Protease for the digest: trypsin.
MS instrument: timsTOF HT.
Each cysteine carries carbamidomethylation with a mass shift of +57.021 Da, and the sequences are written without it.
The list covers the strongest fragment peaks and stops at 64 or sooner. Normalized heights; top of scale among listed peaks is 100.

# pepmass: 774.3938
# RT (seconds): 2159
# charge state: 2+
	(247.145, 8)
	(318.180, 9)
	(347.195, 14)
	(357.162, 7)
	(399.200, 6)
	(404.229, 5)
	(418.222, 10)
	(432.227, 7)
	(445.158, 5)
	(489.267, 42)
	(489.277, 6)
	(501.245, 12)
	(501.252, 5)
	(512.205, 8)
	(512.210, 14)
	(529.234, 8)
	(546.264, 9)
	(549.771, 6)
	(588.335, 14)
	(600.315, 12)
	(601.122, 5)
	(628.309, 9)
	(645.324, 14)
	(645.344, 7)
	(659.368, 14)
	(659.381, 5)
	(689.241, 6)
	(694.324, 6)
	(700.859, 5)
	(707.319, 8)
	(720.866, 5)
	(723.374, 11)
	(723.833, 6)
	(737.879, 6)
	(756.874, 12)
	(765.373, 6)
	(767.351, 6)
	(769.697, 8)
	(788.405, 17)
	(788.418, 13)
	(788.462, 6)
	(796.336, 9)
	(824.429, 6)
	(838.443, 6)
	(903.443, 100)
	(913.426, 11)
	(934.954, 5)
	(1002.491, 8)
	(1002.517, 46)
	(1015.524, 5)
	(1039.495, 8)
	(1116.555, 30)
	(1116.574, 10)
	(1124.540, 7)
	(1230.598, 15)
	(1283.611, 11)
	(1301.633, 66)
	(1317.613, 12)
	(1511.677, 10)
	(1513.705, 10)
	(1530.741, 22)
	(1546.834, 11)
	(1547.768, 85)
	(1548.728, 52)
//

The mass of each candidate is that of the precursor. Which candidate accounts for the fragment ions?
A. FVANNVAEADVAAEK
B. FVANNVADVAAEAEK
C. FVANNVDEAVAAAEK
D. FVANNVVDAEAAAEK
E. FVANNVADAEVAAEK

Candidate C. Matched b and y ion counts: 13 for A, 12 for B, 17 for C, 14 for D and 13 for E.

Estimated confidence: 0.99
Annotation: 347.195 y3 +AEK | 418.222 y4 +A | 489.267 y5 +A | 588.335 y6 +V | 659.368 y7 +A | 788.418 y8 +E | 903.443 y9 +D | 1002.517 y10 +V | 1116.555 y11 +N | 1230.598 y12 +N | 1301.633 y13 +A | 700.859 y14++ +V | 247.145 b2 +FV | 318.180 b3 +A | 432.227 b4 +N | 546.264 b5 +N | 645.344 b6 +V | 549.771 y11-H2O++ | 1283.611 y13-H2O | 529.234 b5-NH3 | 628.309 b6-NH3 | 404.229 a4 | 765.373 parent-H2O++ | 1547.768 parent | 399.200 int VANN